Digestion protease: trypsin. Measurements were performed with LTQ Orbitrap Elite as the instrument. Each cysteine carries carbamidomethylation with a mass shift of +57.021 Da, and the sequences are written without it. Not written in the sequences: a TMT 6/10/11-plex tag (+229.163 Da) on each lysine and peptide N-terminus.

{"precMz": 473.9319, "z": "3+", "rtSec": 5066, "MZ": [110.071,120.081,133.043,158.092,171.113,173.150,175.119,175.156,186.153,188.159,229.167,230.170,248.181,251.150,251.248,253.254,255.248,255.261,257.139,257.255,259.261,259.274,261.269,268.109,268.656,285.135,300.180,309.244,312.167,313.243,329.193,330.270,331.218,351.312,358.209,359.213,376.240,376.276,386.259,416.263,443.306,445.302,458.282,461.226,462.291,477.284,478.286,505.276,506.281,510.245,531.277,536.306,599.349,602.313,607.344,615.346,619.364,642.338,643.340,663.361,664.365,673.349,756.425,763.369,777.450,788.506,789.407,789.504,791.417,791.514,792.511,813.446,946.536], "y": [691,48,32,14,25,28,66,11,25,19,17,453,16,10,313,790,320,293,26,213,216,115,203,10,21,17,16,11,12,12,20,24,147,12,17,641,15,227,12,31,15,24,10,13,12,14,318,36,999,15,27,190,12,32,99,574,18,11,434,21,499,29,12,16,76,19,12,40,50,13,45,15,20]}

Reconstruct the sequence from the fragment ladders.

The 3+ precursor ion, m/z 473.9319, has neutral mass 1418.774 Da.

The y ions, taken from the C-terminus, build up from water plus a proton (19.018):
y1 376.276: +357.258 = K(+229.16)
y2 536.306: +160.030 = C(+57.02)
y3 607.344: +71.038 = A
y4 664.365: +57.021 = G
y5 777.450: +113.085 = L/I
How far from the last y ion to MH+? 642.33 = a gap, not read here

Stepping through the b ions from the N-terminus, beginning from a proton (1.007):
b1 359.213: +358.206 = E with the terminal +229.16
b2 506.281: +147.068 = F
b3 643.340: +137.059 = H
b4 756.425: +113.085 = L/I
b5 813.446: +57.021 = G
Remaining mass between the last b ion and MH+ - H2O: 588.32 = a gap, not read here

EFHIGACK, calculated mass 1418.775 Da, is the peptide that was matched. The masses do not tell L from I, so that choice is not read from the ladders.

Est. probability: 99%
Ions assigned:
110.071 immonium H
120.081 immonium F
133.043 immonium C(cam)
171.113 int IG
230.170 whole tag
251.150 int HI
257.139 int FH-28
268.656 y2^2
285.135 int FH
331.218 a1
359.213 b1
376.276 y1
478.286 a2
506.281 b2
536.306 y2
607.344 y3
615.346 a3
643.340 b3
664.365 y4
756.425 b4
777.450 y5
813.446 b5